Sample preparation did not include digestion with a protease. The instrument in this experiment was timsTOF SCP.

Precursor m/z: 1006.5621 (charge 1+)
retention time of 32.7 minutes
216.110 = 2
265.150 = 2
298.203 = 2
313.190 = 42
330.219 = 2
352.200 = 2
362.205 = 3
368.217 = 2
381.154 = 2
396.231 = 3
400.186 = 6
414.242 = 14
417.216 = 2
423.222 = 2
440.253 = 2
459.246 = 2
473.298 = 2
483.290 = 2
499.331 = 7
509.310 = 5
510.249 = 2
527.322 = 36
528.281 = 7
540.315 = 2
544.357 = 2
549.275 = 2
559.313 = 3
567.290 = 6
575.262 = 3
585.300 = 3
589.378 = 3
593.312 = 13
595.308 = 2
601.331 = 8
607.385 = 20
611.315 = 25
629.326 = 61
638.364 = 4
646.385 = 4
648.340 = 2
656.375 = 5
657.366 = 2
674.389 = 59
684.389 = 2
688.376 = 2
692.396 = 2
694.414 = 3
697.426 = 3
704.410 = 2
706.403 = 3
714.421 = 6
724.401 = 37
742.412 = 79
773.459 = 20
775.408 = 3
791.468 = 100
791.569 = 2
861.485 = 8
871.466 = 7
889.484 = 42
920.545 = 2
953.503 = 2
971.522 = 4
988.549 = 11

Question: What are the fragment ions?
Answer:
| m/z | ion |
|---|---|
| 265.150 | y2 |
| 313.190 | internal-PSK |
| 362.205 | internal-TLF |
| 400.186 | b4 |
| 414.242 | internal-PSKT |
| 527.322 | internal-PSKTL |
| 528.281 | b5 |
| 589.378 | y5-H2O |
| 601.331 | a6 |
| 607.385 | y5 |
| 611.315 | b6-H2O |
| 629.326 | b6 |
| 674.389 | internal-PSKTLF |
| 694.414 | y6 |
| 714.421 | a7 |
| 724.401 | b7-H2O |
| 742.412 | b7 |
| 773.459 | y7-H2O |
| 791.468 | y7 |
| 861.485 | a8 |
| 871.466 | b8-H2O |
| 889.484 | b8 |
| 988.549 | p-H2O |

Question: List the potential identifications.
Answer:
  SQPSKTLFV [99%]

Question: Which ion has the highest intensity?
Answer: The peak at m/z 791.468 comes from y7, that is, the last 7 residues (PSKTLFV), charge 1+.

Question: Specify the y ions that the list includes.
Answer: y2, y5, y6 and y7.